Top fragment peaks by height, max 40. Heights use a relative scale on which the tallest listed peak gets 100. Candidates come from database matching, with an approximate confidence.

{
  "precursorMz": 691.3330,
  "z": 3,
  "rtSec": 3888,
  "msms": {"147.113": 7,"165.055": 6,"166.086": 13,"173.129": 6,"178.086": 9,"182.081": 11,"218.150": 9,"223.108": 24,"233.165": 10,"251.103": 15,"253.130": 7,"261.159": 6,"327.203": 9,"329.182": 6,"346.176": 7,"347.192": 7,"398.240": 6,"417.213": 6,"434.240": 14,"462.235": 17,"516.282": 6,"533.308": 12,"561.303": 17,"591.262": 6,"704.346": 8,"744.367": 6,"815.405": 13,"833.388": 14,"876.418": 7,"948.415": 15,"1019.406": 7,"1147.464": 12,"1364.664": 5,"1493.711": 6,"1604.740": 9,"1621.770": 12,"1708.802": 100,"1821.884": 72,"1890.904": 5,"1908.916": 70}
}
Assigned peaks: 147.113: y(1), 218.150: y(2), 223.108: a(2), 233.165: FL-CO internal, 251.103: b(2), 261.159: FL internal, 329.182: y(3)-H2O, 346.176: b(3)-H2O, 347.192: y(3), 591.262: y(5), 704.346: y(6), 833.388: y(7), 948.415: y(8), 1364.664: y(11), 1493.711: y(12), 1604.740: y(13)-NH3, 1621.770: y(13), 1708.802: y(14), 1821.884: y(15), 1890.904: y(16)-H2O, 1908.916: y(16)
Sequence: YSISQERFLDELEDEAK
Confidence in the match: almost certain
Other contenders: none found
Modifications: none; Elemental formula: C90H138N22O34; Theoretical neutral mass: 2070.9746 Da; Intensity explained: 69%; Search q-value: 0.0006; Protein match: Cytochrome c oxidase assembly factor 3 homolog, mitochondrial (COA3, Q9Y2R0); Protein positions: 77-93; Observed mass: 2070.977 Da

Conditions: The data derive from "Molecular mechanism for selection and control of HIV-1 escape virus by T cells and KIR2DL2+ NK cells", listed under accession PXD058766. The study's record names Homo sapiens and Human immunodeficiency virus 1. The sample: strain: CD4.221-C*12:02; material: B lymphoblastoid cells; treatment: HIV-1 NL4-3 PolV472A infection; genotype: virus Pol V472A mutant; time: 3 days post infection; extract: HLA class I peptides (W6/32 immunoprecipitation); fraction: even fraction pool. These are peptides measured without any protease digest. Acquisition was done on Q Exactive HF.